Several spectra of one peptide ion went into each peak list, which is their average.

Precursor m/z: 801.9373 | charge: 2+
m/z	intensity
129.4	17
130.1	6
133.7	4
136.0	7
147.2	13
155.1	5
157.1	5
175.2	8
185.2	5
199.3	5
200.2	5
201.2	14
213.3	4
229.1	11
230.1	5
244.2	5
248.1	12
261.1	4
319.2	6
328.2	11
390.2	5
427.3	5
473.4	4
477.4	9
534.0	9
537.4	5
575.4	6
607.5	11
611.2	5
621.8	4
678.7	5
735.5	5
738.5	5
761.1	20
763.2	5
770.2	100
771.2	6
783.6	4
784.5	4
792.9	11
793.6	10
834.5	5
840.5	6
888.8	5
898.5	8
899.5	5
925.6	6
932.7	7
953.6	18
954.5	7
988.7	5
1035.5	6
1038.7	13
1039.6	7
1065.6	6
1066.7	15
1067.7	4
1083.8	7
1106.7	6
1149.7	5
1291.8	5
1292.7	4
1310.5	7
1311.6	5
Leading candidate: RPSPPFTGLIM(+15.99)AATK, probability 99%
Modified residues: oxidation on M11
Chemical formula: C72H119N19O20S
Monoisotopic mass: 1601.8599 Da
Explained intensity: 31%
Order not shown by the fragments: R1-T7
Matched peaks:
953.6 → b9
129.4 → a1
1066.7 → b10
147.2 → y1
1038.7 → a10
248.1 → y2
792.9 → precursor-H2O 2+
607.5 → b11 2+
477.4 → b9 2+
534.0 → b10 2+
954.5 → b9 M+1
319.2 → y3
840.5 → b8
925.6 → a9
390.2 → y4
537.4 → y5
783.6 → b7
1067.7 → b10 M+1

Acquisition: The biological source of the sample is Zea mays. Method used for fragmentation: HCD. The fragment scans are low resolution (about ±0.5 m/z).